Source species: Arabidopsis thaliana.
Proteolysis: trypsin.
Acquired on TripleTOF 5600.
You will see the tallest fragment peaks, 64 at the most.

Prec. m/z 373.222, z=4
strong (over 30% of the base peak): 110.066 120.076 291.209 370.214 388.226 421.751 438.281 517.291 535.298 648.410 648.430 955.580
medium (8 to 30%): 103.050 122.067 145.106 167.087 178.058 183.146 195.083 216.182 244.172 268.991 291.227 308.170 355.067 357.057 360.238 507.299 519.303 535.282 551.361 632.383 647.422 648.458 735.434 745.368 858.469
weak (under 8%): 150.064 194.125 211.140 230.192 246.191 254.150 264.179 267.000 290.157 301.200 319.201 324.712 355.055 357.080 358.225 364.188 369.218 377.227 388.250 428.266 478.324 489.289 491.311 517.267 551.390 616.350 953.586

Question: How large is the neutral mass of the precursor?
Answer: 1488.859 Da, where the mass equals 4 times (m/z − 1.00728).

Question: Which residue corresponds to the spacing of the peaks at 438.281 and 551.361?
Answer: Peak-to-peak difference 113.080; matches leucine or isoleucine (L/I), residue mass 113.084.

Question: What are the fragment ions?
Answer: 438.281 y2 +FK[iTRAQ4plex]; 551.361 y3 +I; 648.430 y4 +P; 324.712 y4++; 421.751 y6++ +GH; 955.580 y7 +L; 319.201 y7+++; 301.200 b2 +[iTRAQ4plex]-VG; 388.226 b3 +S; 535.298 b4 +F; 370.214 b3-H2O; 517.291 b4-H2O; 216.182 a1; 360.238 a3; 507.299 a4; 308.170 internal-LGH

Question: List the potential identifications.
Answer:
1. [iTRAQ4plex]-VGSFLGHPIFK[iTRAQ4plex] [99%]

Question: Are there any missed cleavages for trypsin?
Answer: The peptide contains none.

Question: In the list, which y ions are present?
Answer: y2, y3, y4, y6 and y7.